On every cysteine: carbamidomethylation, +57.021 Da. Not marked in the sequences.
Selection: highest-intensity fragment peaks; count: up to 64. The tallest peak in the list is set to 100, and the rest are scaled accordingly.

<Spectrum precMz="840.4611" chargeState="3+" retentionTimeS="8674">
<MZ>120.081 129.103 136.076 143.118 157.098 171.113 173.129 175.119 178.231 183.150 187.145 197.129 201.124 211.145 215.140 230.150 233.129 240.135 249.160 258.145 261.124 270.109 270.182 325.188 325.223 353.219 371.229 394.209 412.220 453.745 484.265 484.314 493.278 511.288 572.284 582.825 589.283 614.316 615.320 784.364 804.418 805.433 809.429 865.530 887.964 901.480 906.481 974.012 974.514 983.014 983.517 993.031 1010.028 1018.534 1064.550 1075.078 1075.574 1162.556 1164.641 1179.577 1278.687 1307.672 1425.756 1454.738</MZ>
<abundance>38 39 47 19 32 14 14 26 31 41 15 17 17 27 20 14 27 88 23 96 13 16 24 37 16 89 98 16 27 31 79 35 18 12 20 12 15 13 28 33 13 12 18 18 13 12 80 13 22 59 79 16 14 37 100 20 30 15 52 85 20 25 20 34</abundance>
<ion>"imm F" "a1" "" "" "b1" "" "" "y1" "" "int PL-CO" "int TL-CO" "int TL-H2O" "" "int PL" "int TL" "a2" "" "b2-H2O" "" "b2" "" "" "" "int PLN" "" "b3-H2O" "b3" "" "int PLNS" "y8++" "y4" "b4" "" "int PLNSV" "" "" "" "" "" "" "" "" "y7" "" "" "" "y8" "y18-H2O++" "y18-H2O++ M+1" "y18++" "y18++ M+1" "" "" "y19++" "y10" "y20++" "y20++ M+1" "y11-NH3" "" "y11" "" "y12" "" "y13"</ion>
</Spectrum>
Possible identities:
* [Carbamyl]-LTLLAPLNSVFKDGTPPIDAHTR - good
Calculated monoisotopic mass: 2518.3544 Da
Explained intensity: 71%
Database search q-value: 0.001
Protein: Transforming growth factor-beta-induced protein ig-h3 (TGFBI, Q15582)
Observed mass: 2518.361 Da

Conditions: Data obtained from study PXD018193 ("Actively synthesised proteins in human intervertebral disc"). The sample is from Homo sapiens. Experimental condition: material: annulus fibrosus; clinical group: adolescent idiopathic scoliosis (young, non-degenerated); treatment: ex vivo explant culture with heavy arginine and lysine in hypoxia (1% oxygen); time: 7 days; medium: arginine- and lysine-free alpha-MEM with 10% dialysed FBS, Arg6 and Lys4. Protease used: trypsin. Which instrument and fragmentation? Orbitrap Fusion Lumos and HCD.